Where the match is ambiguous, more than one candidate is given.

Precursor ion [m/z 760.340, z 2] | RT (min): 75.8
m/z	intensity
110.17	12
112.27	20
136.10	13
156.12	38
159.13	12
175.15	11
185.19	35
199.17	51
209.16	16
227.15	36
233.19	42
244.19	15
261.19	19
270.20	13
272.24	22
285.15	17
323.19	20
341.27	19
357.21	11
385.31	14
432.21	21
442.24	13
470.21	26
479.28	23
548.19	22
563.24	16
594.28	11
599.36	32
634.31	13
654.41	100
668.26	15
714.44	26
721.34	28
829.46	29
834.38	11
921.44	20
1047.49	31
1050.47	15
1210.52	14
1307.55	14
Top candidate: (+26)-ISNEESISAMFEH - 0.85
Calculated monoisotopic mass: 1518.6661 Da
Explained intensity: 48%
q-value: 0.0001
Observed mass: 1518.665 Da
Residues whose order the peaks leave open: I1-S2
Fragment assignments:
110.17: H immonium
112.27: a1
156.12: y1
199.17: a2
209.16: b2-H2O
227.15: b2
285.15: y2
323.19: b3-H2O
341.27: b3
432.21: y3
442.24: a4
470.21: b4
563.24: y4
599.36: b5
634.31: y5
668.26: b6-H2O
721.34: y6
834.38: y7
921.44: y8
1050.47: y9

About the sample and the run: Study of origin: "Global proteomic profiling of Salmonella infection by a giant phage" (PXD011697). The sample was prepared from Salmonella phage SPN3US. The sample: material: cells; medium: M9CA medium with glucose. The peptides result from digestion with trypsin. The mass spectrometer was Orbitrap Fusion Lumos. The fragment scans are low resolution (about ±0.5 m/z).